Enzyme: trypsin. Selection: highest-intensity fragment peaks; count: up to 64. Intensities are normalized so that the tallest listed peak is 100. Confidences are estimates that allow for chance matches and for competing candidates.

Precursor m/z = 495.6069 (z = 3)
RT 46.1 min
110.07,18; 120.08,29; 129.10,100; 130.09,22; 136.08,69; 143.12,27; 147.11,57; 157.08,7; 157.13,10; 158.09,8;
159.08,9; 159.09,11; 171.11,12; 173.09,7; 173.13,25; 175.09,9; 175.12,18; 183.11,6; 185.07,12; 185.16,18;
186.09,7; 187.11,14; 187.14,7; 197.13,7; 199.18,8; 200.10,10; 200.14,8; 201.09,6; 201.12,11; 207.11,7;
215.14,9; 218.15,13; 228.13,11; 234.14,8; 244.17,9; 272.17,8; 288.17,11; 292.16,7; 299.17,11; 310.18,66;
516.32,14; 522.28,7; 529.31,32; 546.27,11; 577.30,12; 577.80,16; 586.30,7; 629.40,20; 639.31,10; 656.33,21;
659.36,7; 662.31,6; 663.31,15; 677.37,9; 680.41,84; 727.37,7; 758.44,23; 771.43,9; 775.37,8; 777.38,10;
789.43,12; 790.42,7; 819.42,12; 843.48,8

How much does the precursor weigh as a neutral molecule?
With 1.00728 as the proton mass, (m/z − 1.00728) × 3 = 1483.799 Da.

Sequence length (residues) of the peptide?
Residues: 14.

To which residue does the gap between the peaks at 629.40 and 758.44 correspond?
The step is 129.04; glutamate (E) has residue mass 129.04 and matches it.

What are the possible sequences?
KLGENNAELNALAK
Match confidence: 99%
Competing matches: none close

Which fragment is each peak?
129.10 = y1-H2O | 130.09 = y1-NH3 | 147.11 = y1 | 200.14 = y2-H2O | 201.12 = y2-NH3 | 218.15 = y2 | 516.32 = y5 | 577.80 = b11^2 | 629.40 = y6 | 639.31 = b6-NH3 | 656.33 = b6 | 727.37 = b7 | 758.44 = y7

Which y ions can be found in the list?
y1, y2, y5, y6 and y7.